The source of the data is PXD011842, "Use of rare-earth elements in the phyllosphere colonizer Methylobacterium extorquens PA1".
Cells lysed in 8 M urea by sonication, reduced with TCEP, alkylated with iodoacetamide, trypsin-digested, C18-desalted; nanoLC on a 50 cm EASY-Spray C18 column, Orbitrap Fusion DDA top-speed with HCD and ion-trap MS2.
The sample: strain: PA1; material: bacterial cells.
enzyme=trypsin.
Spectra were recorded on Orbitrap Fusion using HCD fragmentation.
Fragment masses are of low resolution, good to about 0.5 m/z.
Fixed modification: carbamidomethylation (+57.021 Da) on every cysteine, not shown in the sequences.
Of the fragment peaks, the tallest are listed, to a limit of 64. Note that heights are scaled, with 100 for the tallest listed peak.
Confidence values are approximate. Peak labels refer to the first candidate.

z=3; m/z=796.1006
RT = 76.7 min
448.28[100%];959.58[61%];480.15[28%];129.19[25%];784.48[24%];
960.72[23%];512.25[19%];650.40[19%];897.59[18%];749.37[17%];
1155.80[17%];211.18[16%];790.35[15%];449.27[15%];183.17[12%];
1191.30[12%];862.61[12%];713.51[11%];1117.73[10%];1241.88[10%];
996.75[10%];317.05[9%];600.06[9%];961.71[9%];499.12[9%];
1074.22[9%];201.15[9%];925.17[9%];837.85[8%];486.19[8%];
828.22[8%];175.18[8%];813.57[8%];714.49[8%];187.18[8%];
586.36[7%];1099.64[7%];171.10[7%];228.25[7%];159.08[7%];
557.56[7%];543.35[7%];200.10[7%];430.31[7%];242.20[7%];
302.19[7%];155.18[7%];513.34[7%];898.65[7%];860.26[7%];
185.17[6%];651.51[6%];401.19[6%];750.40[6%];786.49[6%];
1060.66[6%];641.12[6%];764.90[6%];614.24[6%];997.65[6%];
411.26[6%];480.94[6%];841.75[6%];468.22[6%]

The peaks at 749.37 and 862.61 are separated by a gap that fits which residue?
Here the gap is 113.24, a match for leucine or isoleucine (L/I) with its residue mass of 113.08.

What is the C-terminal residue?
Lysine (K)

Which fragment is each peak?
448.28 y(4) | 650.40 y(6) +SD | 749.37 y(7) +V | 862.61 y(8) +L | 959.58 y(9) +P | 1060.66 y(10) +T | 1117.73 y(11) +G | 837.85 y(17)(2+) | 242.20 b(2) +LK | 713.51 b(7) | 784.48 b(8) +A | 897.59 b(9) +L | 996.75 b(10) +V | 499.12 b(10)(2+) | 600.06 b(12)(2+) +SD | 129.19 y(1)-H2O | 430.31 y(4)-H2O | 1099.64 y(11)-H2O | 790.35 precursor-H2O(3+) | 449.27 y(4) M+1 | 651.51 y(6) M+1 | 750.40 y(7) M+1 | 898.65 b(9) M+1 | 960.72 y(9) M+1 | 997.65 b(10) M+1

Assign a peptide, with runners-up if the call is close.
LKAGETLALVSDAGTPLVSDPGFK (99%)

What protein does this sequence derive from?
Ribosomal RNA small subunit methyltransferase I (rsmI, A0AAX3WIT0), residues 102 to 125 (other genes whose proteins hold it: 1).

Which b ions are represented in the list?
b2, b7, b8, b9, b10 and b12.

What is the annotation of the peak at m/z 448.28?
The signal at m/z 448.28 is annotated y(4): the last 4 residues (PGFK), charge 1+.